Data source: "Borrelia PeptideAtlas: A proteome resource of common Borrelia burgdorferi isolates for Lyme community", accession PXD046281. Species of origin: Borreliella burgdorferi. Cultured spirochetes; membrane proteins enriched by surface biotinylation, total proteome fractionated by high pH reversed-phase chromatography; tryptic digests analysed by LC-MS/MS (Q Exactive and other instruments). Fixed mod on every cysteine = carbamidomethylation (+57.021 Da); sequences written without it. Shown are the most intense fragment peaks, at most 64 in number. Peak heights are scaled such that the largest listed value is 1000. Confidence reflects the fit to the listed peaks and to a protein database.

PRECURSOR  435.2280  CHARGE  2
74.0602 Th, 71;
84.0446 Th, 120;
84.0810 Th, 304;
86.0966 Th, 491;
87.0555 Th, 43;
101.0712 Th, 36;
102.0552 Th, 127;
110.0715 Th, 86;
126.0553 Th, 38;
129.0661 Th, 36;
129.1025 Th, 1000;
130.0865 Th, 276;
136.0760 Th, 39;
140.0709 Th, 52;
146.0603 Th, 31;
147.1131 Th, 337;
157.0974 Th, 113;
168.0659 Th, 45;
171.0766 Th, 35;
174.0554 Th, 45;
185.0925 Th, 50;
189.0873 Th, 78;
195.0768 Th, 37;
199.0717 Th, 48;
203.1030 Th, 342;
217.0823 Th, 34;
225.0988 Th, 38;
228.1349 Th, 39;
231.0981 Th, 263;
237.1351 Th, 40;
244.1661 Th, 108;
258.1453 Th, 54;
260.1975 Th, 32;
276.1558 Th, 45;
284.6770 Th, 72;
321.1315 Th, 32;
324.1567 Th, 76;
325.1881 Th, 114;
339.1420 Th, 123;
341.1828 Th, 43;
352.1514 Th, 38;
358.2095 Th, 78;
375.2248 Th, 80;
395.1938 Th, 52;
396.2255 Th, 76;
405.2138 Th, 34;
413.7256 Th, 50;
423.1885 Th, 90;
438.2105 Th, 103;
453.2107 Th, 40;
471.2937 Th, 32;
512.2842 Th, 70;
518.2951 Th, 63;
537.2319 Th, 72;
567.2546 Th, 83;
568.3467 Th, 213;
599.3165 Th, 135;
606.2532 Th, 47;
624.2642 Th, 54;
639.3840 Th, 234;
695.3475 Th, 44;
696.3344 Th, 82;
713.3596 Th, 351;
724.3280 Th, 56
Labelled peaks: nothing assigned
Peptide candidates: unknown